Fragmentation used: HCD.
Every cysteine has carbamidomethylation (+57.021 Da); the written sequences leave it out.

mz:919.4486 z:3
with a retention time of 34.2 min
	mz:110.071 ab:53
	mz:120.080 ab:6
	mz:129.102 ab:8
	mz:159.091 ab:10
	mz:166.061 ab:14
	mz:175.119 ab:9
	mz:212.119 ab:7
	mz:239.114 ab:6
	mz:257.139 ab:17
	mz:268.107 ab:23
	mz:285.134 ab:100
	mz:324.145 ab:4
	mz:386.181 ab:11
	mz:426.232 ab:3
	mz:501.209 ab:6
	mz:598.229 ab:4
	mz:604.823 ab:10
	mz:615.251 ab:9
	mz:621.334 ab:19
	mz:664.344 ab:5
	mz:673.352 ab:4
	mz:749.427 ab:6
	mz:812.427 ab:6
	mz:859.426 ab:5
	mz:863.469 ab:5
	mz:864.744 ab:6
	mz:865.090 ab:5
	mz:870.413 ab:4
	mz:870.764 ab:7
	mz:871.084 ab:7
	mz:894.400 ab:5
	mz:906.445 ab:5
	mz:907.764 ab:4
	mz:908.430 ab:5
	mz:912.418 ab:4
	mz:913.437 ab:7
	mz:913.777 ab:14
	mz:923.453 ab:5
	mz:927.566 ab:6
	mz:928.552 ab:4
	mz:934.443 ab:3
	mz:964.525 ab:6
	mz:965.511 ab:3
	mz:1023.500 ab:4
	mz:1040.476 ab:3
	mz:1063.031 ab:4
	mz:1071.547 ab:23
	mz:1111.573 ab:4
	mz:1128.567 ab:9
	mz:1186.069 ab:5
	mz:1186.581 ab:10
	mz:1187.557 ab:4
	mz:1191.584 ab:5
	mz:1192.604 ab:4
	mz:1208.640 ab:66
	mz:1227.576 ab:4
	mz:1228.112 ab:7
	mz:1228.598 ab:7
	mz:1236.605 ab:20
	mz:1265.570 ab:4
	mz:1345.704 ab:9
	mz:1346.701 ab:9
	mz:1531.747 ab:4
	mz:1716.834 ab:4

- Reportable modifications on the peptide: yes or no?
  No, nothing to report.

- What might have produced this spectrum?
  FHTDNPSIQGQWHPFTNKPTTFR, 99%

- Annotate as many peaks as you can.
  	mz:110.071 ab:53 [imm. H]
	mz:120.080 ab:6 [imm. F]
	mz:129.102 ab:8 [unassigned]
	mz:159.091 ab:10 [imm. W]
	mz:166.061 ab:14 [unassigned]
	mz:175.119 ab:9 [y1]
	mz:212.119 ab:7 [y3(2+)]
	mz:239.114 ab:6 [HT internal]
	mz:257.139 ab:17 [a2]
	mz:268.107 ab:23 [unassigned]
	mz:285.134 ab:100 [b2]
	mz:324.145 ab:4 [WH internal]
	mz:386.181 ab:11 [b3]
	mz:426.232 ab:3 [PSIQ internal]
	mz:501.209 ab:6 [b4]
	mz:598.229 ab:4 [b5-NH3]
	mz:604.823 ab:10 [y10(2+)]
	mz:615.251 ab:9 [b5]
	mz:621.334 ab:19 [y5]
	mz:664.344 ab:5 [y11-H2O(2+)]
	mz:673.352 ab:4 [y11(2+)]
	mz:749.427 ab:6 [y6]
	mz:812.427 ab:6 [unassigned]
	mz:859.426 ab:5 [unassigned]
	mz:863.469 ab:5 [y7]
	mz:864.744 ab:6 [unassigned]
	mz:865.090 ab:5 [unassigned]
	mz:870.413 ab:4 [unassigned]
	mz:870.764 ab:7 [unassigned]
	mz:871.084 ab:7 [unassigned]
	mz:894.400 ab:5 [b8-H2O]
	mz:906.445 ab:5 [unassigned]
	mz:907.764 ab:4 [unassigned]
	mz:908.430 ab:5 [unassigned]
	mz:912.418 ab:4 [b8]
	mz:913.437 ab:7 [precursor-H2O(3+)]
	mz:913.777 ab:14 [precursor-NH3(3+)]
	mz:923.453 ab:5 [unassigned]
	mz:927.566 ab:6 [unassigned]
	mz:928.552 ab:4 [unassigned]
	mz:934.443 ab:3 [unassigned]
	mz:964.525 ab:6 [y8]
	mz:965.511 ab:3 [unassigned]
	mz:1023.500 ab:4 [unassigned]
	mz:1040.476 ab:3 [b9]
	mz:1063.031 ab:4 [y18-NH3(2+)]
	mz:1071.547 ab:23 [y18(2+)]
	mz:1111.573 ab:4 [unassigned]
	mz:1128.567 ab:9 [y19(2+)]
	mz:1186.069 ab:5 [y20(2+)]
	mz:1186.581 ab:10 [unassigned]
	mz:1187.557 ab:4 [unassigned]
	mz:1191.584 ab:5 [unassigned]
	mz:1192.604 ab:4 [unassigned]
	mz:1208.640 ab:66 [y10]
	mz:1227.576 ab:4 [unassigned]
	mz:1228.112 ab:7 [unassigned]
	mz:1228.598 ab:7 [unassigned]
	mz:1236.605 ab:20 [y21(2+)]
	mz:1265.570 ab:4 [unassigned]
	mz:1345.704 ab:9 [y11]
	mz:1346.701 ab:9 [y11 M+1]
	mz:1531.747 ab:4 [unassigned]
	mz:1716.834 ab:4 [unassigned]